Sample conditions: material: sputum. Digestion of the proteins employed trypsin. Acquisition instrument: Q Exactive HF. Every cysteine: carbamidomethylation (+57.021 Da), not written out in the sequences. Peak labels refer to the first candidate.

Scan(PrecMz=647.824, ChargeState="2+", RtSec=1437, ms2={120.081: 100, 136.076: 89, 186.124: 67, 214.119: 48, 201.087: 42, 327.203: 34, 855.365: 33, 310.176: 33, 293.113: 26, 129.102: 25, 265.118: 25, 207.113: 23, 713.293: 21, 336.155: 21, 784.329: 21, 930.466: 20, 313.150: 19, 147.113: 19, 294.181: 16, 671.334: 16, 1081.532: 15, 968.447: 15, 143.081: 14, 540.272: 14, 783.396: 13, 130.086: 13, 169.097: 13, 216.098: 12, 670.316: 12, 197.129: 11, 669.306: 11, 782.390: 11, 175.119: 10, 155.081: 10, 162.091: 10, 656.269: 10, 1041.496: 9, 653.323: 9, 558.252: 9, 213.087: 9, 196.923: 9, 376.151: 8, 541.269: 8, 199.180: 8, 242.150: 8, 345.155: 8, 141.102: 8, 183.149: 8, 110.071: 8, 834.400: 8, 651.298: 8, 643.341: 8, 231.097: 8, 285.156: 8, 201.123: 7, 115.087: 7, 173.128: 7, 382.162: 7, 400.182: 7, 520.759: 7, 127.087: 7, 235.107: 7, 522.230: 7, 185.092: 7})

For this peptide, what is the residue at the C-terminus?
It is lysine (K).

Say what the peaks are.
120.08 [Imm-F], 186.12 [a2], 214.12 [b2], 327.20 [b3], 855.37 [y8], 310.18 [b3-17], 129.10 [y1-18], 713.29 [y6], 784.33 [y7], 147.11 [y1], 294.18 [y2], 1081.53 [y10], 968.45 [y9], 143.08 [internal AA], 130.09 [y1-17], 216.10 [internal AGS], 656.27 [y5], 541.27 [y10^2], 115.09 [internal AA-28]

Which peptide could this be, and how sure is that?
{"NVLLAAGSCDFK": "secure, 99%"}

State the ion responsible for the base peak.
m/z 120.081 represents Imm-F, namely the immonium ion of phenylalanine.